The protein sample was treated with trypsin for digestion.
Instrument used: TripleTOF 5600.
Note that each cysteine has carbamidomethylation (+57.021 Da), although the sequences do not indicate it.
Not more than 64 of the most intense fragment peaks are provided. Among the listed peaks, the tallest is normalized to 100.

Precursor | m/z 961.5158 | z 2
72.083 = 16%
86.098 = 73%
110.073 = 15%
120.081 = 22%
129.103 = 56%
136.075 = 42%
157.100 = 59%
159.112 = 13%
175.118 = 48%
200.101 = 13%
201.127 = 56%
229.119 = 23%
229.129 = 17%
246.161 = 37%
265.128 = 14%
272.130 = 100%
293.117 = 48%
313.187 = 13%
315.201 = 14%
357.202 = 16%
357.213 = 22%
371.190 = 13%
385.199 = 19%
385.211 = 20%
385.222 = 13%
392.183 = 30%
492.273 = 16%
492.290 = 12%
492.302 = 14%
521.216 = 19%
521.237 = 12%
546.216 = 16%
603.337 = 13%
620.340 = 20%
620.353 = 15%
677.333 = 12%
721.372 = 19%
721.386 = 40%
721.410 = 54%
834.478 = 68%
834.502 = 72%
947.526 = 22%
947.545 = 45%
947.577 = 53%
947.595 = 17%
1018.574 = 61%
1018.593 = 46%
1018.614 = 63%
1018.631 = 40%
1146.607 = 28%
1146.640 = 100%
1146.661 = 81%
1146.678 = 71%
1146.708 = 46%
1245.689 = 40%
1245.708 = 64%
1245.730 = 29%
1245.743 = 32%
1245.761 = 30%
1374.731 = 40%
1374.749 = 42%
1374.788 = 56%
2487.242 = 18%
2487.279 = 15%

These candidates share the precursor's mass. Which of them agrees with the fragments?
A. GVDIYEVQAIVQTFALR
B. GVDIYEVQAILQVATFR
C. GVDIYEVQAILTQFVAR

C. The matched b and y ions number 9 for A, 10 for B and 12 for C.

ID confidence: firm, 99%
Annotated peaks: 1146.66 = y10, 86.10 = immonium L/I, 834.48 = y7, 1018.61 = y9, 157.10 = b2, 129.10 = a2, 1374.79 = y12, 721.41 = y6, 947.58 = y8, 175.12 = y1, 136.08 = immonium Y, 392.18 = internal-DIY, 1245.73 = y11, 120.08 = immonium F, 357.21 = a4, 385.21 = b4, 229.13 = y2-NH3, 72.08 = immonium V, 620.35 = y5, 603.34 = y5-NH3, 313.19 = internal-QAI, 492.29 = y4